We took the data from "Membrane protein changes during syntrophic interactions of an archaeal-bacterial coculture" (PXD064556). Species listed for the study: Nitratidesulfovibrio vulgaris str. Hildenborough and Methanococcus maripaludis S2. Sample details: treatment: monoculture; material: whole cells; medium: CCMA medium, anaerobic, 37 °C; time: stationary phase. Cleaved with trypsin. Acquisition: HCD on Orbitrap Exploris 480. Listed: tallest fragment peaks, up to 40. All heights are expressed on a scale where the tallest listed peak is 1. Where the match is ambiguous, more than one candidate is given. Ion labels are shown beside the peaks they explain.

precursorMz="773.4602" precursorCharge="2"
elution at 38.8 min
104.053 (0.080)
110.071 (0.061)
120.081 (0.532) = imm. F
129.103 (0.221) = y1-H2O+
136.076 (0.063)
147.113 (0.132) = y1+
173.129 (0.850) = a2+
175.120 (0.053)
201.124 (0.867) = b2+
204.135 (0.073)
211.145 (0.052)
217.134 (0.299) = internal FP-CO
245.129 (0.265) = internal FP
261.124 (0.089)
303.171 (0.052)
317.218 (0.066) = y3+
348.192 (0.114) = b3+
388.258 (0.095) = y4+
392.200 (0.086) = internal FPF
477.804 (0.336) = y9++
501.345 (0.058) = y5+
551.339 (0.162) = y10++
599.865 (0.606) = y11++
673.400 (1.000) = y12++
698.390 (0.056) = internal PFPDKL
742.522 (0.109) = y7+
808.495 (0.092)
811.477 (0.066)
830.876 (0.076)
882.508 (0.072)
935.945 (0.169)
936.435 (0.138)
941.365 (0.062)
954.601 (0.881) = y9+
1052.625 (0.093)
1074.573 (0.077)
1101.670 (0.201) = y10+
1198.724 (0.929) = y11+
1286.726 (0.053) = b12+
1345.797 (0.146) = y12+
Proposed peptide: TVFPFPDKLIAGLK
Confidence in the match: confident, 99%
Molecular formula: C76H120N16O18
Calculated mass: 1544.8967 Da
Error: +5.9 ppm
Protein match: 2-oxoglutarate synthase subunit KorA (korA, Q6M1B3)
Taxon: Methanococcus maripaludis
Measured neutral mass: 1544.906 Da
Order not shown by the fragments: T1-V2, P6-D7, K8-L9